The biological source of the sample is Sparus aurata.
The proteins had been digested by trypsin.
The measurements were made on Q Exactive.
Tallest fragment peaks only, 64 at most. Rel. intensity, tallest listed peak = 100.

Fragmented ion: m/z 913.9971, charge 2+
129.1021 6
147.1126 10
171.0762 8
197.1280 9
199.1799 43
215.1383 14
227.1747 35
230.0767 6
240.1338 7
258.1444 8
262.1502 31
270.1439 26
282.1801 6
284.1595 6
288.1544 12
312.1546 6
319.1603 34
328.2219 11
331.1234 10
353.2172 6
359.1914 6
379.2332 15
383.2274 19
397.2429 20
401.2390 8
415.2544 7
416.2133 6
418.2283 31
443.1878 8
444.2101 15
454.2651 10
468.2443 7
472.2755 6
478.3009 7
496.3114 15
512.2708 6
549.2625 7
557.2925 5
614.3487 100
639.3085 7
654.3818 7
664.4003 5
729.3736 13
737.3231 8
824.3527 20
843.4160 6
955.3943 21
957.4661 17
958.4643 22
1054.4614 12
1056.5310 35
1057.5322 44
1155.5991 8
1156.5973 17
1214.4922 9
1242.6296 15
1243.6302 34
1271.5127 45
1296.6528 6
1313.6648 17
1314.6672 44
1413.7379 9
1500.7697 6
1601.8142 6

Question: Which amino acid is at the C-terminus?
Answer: Residue: lysine (K).

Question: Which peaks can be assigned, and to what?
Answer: 129.1021 (y1-18), 147.1126 (y1), 197.1280 (int. PV), 199.1799 (a2), 227.1747 (b2), 230.0767 (int. ND), 240.1338 (int. SVA-18), 258.1444 (int. SVA), 270.1439 (int. TSV-18), 288.1544 (int. TSV), 312.1546 (int. DPV), 319.1603 (y3), 328.2219 (b3), 353.2172 (int. PVVG), 359.1914 (int. TSVA), 397.2429 (b4-18), 401.2390 (int. ITSV), 415.2544 (b4), 418.2283 (y4), 443.1878 (int. VNND), 468.2443 (int. PVVGD), 496.3114 (b5-18), 614.3487 (y6), 654.3818 (b7-18), 729.3736 (y7), 843.4160 (y8), 957.4661 (y9), 1056.5310 (y10), 1057.5322 (y10 13C), 1155.5991 (y11), 1242.6296 (y12), 1313.6648 (y13)

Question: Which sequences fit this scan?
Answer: LITSVASVVNNDPVVGDK (0.99)
Further peaks fit a co-eluting peptide: ITDNIGC[Carbamidomethyl]VMSGMTADSR/2 at m/z 914.40, with 215.1383 (b2), 262.1502 (y2), 444.2101 (b4), 549.2625 (y5), 557.2925 (b5), 737.3231 (y7), 824.3527 (y8), 955.3943 (y9), 1054.4614 (y10), 1214.4922 (y11), 1271.5127 (y12)